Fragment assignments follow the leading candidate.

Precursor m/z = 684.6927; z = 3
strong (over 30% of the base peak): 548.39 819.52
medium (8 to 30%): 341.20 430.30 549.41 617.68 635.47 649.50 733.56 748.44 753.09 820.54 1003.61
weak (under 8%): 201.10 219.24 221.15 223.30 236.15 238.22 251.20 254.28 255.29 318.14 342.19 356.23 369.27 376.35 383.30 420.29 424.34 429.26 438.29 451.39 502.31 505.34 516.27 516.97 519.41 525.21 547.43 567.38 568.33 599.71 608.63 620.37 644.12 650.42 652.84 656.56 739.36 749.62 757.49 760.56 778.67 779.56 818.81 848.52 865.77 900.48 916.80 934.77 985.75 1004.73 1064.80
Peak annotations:
| m/z | ion |
|---|---|
| 548.39 | y2 |
| 819.52 | b6 |
| 748.44 | b5 |
| 649.50 | y3 |
| 549.41 | y2 iso1 |
| 753.09 | b13 2+ |
| 820.54 | b6 iso1 |
| 1003.61 | b8 |
| 617.68 | y9 2+ |
| 502.31 | b8 2+ |
| 451.39 | y1 |
| 620.37 | b3 |
| 1004.73 | b8 iso1 |
| 749.62 | b5 iso1 |
| 650.42 | y3 iso1 |
| 778.67 | y4 |
| 376.35 | b1 |
| 848.52 | y5-NH3 |
| 760.56 | y4-H2O |
| 652.84 | y10 2+ |
| 505.34 | b2 |
| 779.56 | y4 iso1 |
Plausible peptides:
  [iTRAQ8plex]-AEDGAAPSPSSETPK[iTRAQ8plex] (confidence 99%)
Modifications: an iTRAQ 8-plex tag on the N-terminus and an iTRAQ 8-plex tag on K15
Explained intensity: 66%
Backbone bonds with an ion: 10 of 14
Order not shown by the fragments: G4-A5, P7-S8, P9-S11

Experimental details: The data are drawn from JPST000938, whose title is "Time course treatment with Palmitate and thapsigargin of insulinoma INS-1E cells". The sample material stems from Rattus rattus. The sample: material: INS-1E insulinoma cells; strain: INS-1E. The protease used was trypsin. The fragmentation method was CID, and the measurements were made on LTQ Orbitrap Velos. Fragment tolerance: 0.5 m/z.